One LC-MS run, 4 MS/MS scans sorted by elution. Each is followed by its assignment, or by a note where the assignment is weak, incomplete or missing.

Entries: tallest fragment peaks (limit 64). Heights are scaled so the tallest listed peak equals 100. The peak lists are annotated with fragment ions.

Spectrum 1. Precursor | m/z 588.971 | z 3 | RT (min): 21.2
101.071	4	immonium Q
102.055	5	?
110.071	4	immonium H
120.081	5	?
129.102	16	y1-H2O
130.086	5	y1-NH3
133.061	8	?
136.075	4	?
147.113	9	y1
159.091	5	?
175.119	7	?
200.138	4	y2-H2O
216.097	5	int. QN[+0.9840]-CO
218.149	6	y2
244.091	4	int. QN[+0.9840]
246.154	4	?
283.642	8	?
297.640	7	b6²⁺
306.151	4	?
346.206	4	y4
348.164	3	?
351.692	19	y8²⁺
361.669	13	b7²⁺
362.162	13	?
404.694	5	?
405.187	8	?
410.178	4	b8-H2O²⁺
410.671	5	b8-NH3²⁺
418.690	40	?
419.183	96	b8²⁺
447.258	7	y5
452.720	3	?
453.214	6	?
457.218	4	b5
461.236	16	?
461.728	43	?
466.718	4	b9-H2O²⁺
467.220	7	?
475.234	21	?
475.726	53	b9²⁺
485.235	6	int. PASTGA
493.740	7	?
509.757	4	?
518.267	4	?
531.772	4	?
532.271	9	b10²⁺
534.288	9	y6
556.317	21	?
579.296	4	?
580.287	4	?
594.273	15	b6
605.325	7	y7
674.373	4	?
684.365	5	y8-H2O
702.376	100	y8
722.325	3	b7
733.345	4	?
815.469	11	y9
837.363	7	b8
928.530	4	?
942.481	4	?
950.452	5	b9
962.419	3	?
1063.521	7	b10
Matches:
1. DGRGAHQN[+0.9840]IIPASTGAAK (confidence 85%)
2. DGRGAHQ[+0.9840]NIIPASTGAAK (confidence 10%)
Precursor neutral mass: 1763.891 Da

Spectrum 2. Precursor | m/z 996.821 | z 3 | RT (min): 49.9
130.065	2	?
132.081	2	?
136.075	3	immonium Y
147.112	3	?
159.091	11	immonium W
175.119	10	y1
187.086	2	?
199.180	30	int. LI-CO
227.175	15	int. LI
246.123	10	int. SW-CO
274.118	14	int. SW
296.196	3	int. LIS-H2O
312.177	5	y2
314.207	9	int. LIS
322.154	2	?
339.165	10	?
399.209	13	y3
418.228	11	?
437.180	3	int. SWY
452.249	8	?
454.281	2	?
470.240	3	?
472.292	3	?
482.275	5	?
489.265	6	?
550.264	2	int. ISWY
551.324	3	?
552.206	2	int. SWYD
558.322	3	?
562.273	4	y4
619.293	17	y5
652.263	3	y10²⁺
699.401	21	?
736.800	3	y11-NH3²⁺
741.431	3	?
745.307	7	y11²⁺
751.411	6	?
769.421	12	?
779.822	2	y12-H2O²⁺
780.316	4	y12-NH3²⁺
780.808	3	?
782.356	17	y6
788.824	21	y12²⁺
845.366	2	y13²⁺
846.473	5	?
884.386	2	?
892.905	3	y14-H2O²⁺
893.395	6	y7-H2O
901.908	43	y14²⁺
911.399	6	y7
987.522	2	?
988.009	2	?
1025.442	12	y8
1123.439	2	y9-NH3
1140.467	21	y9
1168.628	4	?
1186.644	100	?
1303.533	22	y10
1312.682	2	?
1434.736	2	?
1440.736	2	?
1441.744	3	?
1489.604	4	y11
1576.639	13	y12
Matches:
1. [+43.0058]-AGIALNDNFVKLISWYDNEYGYSHR (confidence 90%)
Precursor neutral mass: 2987.441 Da

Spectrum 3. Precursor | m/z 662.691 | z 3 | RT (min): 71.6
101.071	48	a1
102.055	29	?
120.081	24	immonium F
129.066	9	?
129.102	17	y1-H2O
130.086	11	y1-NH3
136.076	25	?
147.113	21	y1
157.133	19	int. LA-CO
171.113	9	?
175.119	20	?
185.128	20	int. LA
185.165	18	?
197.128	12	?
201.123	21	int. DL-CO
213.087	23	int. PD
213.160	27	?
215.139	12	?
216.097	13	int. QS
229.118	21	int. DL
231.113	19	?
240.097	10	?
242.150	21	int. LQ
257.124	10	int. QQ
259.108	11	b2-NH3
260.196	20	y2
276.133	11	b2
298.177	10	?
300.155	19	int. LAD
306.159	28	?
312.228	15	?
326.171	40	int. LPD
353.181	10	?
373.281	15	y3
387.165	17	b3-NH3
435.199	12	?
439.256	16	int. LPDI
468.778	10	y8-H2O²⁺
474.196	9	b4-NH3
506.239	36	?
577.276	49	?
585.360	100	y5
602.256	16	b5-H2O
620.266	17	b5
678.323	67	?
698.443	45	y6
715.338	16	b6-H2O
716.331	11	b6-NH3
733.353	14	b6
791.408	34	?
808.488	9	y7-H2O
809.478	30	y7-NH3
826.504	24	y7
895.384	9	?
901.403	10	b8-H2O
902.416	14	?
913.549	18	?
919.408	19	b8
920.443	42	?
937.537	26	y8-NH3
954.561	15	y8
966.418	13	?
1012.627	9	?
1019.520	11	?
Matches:
1. QFQSQ[+0.9840]LADLQQLPDILK (confidence 65%)
2. QFQ[+0.9840]SQLADLQQLPDILK (confidence 30%)
Precursor neutral mass: 1985.051 Da

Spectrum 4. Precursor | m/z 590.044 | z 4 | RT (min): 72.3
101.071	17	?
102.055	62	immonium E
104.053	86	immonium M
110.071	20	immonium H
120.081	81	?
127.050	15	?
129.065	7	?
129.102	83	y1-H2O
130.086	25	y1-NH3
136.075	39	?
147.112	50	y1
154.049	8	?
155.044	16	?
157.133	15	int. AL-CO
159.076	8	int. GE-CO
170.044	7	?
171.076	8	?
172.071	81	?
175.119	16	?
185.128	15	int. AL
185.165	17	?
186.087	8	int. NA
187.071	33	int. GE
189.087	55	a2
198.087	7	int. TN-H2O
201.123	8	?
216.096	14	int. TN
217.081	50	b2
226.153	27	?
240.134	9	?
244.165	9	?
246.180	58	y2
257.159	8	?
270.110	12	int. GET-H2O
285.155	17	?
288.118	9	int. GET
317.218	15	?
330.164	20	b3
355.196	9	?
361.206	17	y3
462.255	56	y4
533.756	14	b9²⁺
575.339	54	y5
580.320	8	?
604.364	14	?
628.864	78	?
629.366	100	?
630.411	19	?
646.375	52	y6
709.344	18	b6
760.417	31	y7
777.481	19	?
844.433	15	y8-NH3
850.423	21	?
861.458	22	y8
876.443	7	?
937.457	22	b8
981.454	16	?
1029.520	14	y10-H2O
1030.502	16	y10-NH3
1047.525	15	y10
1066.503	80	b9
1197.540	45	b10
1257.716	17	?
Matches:
1. SEIIHELDEMIGETNALTDVK (confidence 99%)
Precursor neutral mass: 2356.147 Da

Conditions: Sample species: Homo sapiens. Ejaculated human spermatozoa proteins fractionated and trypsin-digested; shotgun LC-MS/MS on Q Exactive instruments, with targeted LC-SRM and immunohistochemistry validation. The sample: material: ejaculated spermatozoa. Digest: trypsin. The data were collected using HCD fragmentation.